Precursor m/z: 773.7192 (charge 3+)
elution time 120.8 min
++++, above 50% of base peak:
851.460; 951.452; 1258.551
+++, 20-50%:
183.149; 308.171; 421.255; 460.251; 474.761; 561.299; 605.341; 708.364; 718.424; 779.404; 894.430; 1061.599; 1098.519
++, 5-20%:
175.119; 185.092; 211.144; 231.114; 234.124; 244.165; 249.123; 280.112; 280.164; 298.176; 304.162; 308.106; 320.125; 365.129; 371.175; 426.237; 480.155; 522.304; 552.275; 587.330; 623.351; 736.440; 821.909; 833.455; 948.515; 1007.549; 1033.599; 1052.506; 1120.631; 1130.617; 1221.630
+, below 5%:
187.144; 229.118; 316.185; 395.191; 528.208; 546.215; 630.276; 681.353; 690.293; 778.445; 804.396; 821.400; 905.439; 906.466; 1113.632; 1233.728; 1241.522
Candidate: LH[Carbamidomethyl]LTTIDPIC[Carbamidomethyl]FGDAFTGVER
Probability: 40%
Also possible: [Carbamidomethyl]-LHLTTIDPIC[Carbamidomethyl]FGDAFTGVER (30%)
Annotated peaks, assuming the first: 175.119 -> y1; 304.162 -> y2; 460.251 -> y4; 561.299 -> y5; 708.364 -> y6; 779.404 -> y7; 894.430 -> y8; 951.452 -> y9; 1098.519 -> y10; 1258.551 -> y11; 308.171 -> b2; 421.255 -> b3; 522.304 -> b4; 623.351 -> b5; 736.440 -> b6; 851.460 -> b7; 426.237 -> b7++; 948.515 -> b8; 474.761 -> b8++; 1061.599 -> b9; 1221.630 -> b10; 1241.522 -> y11-NH3; 605.341 -> b5-H2O; 718.424 -> b6-H2O; 833.455 -> b7-H2O; 1033.599 -> a9; 183.149 -> internal PI-CO; 211.144 -> internal PI; 229.118 -> internal ID; 231.114 -> internal FT-H2O; 249.123 -> internal FT; 280.112 -> internal C[Carbamidomethyl]F-CO; 298.176 -> internal LTT-H2O; 308.106 -> internal C[Carbamidomethyl]F; 316.185 -> internal LTT; 320.125 -> internal FGD; 365.129 -> internal C[Carbamidomethyl]FG; 371.175 -> internal PIC[Carbamidomethyl]; 480.155 -> internal C[Carbamidomethyl]FGD; 690.293 -> internal PIC[Carbamidomethyl]FGD

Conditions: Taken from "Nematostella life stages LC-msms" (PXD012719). The sample comes from Nematostella vectensis. The digest was prepared with trypsin. Measured on Q Exactive (HCD).